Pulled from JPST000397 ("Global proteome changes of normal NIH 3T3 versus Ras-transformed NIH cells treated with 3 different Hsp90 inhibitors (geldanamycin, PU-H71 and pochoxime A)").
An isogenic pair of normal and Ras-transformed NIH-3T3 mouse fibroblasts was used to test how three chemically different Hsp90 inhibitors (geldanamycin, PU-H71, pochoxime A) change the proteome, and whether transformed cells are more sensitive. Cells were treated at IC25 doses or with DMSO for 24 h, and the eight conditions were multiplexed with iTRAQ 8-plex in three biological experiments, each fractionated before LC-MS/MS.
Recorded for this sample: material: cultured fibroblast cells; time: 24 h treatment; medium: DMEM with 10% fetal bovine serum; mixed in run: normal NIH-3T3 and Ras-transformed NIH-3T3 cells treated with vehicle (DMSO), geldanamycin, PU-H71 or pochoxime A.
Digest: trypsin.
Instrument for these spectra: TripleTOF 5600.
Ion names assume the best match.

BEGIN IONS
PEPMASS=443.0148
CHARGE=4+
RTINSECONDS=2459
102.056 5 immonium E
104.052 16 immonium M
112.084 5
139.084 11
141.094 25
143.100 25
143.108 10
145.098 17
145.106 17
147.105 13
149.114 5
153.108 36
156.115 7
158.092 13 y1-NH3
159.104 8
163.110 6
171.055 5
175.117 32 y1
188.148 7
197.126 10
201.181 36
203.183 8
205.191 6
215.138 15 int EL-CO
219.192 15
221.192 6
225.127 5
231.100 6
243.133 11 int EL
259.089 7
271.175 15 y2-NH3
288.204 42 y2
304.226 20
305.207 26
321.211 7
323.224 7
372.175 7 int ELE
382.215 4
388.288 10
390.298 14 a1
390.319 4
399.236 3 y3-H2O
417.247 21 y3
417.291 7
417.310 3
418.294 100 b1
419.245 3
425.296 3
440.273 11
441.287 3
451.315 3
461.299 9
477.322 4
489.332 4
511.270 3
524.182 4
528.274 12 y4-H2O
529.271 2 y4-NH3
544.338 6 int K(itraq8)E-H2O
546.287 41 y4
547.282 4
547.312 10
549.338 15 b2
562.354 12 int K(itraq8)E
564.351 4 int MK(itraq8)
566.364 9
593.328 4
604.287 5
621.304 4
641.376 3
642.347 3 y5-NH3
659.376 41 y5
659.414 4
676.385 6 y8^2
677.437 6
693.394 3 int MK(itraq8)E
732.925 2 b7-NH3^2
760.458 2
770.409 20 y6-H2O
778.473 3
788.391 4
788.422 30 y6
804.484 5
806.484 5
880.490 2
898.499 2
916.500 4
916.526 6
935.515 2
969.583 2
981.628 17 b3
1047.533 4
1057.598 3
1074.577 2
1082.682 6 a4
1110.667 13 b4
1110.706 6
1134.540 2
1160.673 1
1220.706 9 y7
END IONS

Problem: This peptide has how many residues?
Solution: Peptide length = 9 residues.

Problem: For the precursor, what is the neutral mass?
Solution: 1768.030 Da [(m/z − 1.00728) × 4].

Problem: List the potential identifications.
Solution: (itraq8)-LMK(itraq8)ELEEIR
Probability: 0.99

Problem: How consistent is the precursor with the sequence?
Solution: m/z (calc) = 443.0167; error = -4.4 ppm.

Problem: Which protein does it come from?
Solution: Ubiquitin-conjugating enzyme E2 L3 (Ube2l3, P68037), residues 7 to 15.